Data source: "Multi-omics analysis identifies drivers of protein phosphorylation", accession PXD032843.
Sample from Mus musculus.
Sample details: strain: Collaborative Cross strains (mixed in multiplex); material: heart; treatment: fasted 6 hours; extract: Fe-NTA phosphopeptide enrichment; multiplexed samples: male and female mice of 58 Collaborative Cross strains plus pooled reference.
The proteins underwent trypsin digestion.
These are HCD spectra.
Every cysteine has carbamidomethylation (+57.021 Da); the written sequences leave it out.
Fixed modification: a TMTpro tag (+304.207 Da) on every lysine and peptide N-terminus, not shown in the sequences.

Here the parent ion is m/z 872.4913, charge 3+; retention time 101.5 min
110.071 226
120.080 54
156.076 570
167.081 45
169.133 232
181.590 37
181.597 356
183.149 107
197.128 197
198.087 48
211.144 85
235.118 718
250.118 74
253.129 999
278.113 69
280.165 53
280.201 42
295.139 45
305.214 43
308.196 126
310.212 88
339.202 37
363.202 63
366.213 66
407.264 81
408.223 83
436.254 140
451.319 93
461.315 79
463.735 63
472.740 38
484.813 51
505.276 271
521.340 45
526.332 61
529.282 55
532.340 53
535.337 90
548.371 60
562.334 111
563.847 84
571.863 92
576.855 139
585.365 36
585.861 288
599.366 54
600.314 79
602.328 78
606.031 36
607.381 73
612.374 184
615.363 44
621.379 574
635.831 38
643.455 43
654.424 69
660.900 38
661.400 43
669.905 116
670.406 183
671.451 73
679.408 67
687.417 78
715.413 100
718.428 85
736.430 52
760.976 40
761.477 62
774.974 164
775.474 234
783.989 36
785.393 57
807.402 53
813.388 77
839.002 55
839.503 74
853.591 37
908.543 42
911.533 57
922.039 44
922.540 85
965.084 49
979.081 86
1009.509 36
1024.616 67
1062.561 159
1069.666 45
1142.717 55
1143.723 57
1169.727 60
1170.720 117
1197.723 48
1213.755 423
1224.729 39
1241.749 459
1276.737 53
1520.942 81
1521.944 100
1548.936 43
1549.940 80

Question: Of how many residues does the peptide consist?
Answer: The peptide has 21 residues.

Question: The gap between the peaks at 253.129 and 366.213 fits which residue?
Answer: The observed gap, 113.084, agrees with the residue mass of leucine or isoleucine (L/I), 113.084.

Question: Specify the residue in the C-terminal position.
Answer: H, histidine.

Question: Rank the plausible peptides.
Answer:
* RPIPISTTAPPIQS[+79.9663]PLPVIPH | 99%

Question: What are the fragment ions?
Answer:
mz,ion
110.071,imm. H
156.076,y1
169.133,int PV-CO
183.149,int PI-CO
197.128,int PV
211.144,int PI
235.118,y2-H2O
253.129,y2
305.214,whole tag
308.196,int PIP
310.212,int LPV
339.202,int PIQ
366.213,y3
407.264,int PLPV
436.254,int PPIQ
461.315,b1
484.813,b6^2+
526.332,b7-H2O^2+
535.337,b7^2+
562.334,y5
576.855,b8-H2O^2+
585.861,b8^2+
612.374,b9-H2O^2+
621.379,b9^2+
643.455,a3
654.424,b3-NH3
660.900,b10-H2O^2+
661.400,b10-H2O^2+ iso1
669.905,b10^2+
670.406,b10^2+ iso1
671.451,b3
718.428,b11^2+
774.974,b12^2+
775.474,b12^2+ iso1
839.002,b13^2+
839.503,b13^2+ iso1
922.039,b15-H3PO4^2+
922.540,b15-H3PO4^2+ iso1
1069.666,b7
1142.717,a8
1143.723,a8 iso1
1170.720,b8
1213.755,a9
1224.729,b9-NH3
1241.749,b9
1276.737,y12-H3PO4
1520.942,a12
1521.944,a12 iso1
1548.936,b12
1549.940,b12 iso1

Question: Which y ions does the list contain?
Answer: y1, y2, y3 and y5.